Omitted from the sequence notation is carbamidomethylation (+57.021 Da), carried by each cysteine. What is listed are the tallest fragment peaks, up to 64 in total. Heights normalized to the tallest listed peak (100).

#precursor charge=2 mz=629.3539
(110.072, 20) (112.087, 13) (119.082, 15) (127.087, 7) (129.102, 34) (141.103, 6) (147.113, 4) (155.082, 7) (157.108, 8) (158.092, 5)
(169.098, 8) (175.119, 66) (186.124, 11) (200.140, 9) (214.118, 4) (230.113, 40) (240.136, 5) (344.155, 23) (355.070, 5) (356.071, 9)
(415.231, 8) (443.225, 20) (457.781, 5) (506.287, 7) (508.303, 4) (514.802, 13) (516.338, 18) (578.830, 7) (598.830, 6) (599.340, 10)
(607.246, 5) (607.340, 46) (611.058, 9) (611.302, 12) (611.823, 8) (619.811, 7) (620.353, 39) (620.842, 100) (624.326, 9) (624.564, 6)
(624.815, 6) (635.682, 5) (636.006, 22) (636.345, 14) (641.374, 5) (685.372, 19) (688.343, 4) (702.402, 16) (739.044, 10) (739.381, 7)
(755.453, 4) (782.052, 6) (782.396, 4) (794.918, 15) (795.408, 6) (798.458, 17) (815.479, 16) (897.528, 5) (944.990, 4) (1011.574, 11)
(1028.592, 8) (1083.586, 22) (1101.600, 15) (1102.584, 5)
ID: TQNVLGEKGRR (confident, 99%)
Molecular formula: C51H92N20O17 | Theoretical neutral mass: 1256.6949 Da | Error: -1.3 ppm | Matched intensity: 56% | Cleavages seen: 7 of 10 | Residues whose order the peaks leave open: G6-E7, K8-R10
Peak labels:
112.087 imm. R-NH3
157.108 y1-H2O
158.092 y1-NH3
175.119 y1
186.124 int KG
214.118 int NV
230.113 b2
344.155 b3
415.231 a4
443.225 b4
457.781 y8++
506.287 y9-NH3++
514.802 y9++
516.338 y4
578.830 y10++
620.353 prec-H2O++
620.842 prec-NH3++
685.372 y6-NH3
702.402 y6
798.458 y7-NH3
815.479 y7
897.528 y8-NH3
1011.574 y9-NH3
1028.592 y9
1083.586 b10

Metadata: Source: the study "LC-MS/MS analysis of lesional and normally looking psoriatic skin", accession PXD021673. The origin of the sample is Homo sapiens. Conditions of this sample: material: healthy skin; clinical group: healthy volunteer. Digest: trypsin. Instrument and fragmentation method: Q Exactive, HCD.